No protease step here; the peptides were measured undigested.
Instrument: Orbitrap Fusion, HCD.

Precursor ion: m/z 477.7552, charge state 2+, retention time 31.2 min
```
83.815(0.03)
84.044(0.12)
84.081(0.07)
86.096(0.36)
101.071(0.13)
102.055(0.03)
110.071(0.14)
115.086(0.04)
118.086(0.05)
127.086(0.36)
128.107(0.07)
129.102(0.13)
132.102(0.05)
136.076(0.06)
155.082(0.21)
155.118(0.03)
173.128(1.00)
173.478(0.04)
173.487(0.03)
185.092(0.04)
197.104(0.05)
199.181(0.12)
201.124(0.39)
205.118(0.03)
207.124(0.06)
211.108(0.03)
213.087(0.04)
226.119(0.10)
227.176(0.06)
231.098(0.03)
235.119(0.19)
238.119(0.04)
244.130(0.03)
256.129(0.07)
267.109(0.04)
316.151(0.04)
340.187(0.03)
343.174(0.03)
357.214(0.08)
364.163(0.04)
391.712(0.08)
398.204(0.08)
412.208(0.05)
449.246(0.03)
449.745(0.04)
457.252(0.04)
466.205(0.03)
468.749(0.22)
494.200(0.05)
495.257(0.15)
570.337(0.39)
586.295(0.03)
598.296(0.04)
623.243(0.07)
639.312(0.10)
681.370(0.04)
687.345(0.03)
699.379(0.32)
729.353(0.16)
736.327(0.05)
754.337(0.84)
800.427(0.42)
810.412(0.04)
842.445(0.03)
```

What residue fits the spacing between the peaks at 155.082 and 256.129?
Difference 101.047, in line with threonine (T) (residue mass 101.048).

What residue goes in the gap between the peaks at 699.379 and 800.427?
That is a gap of 101.048, so it matches threonine (T) (residue mass 101.048).

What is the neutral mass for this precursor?
By the relation M = (m/z − 1.00728) × 2, M is 953.496 Da.

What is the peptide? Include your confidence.
GPTEGRPQL (prob. 99%)

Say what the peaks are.
132.102	y1
357.214	y3
570.337	y5
699.379	y6
800.427	y7
449.246	y8(2+)
155.082	b2
256.129	b3
598.296	b6
412.208	b8(2+)
340.187	y3-NH3
681.370	y6-H2O
391.712	y7-H2O(2+)
238.119	b3-H2O
127.086	a2
468.749	prec-H2O(2+)
343.174	int EGR
84.044	imm. E-H2O
86.096	imm. L/I
101.071	imm. Q
102.055	imm. E
Probable second peptide in the scan: TVDGSPHEL, charge 2, m/z 477.73; its peaks: b2 201.124, b3 316.151, y3 398.204, y4 495.257, y6 639.312, y7 754.337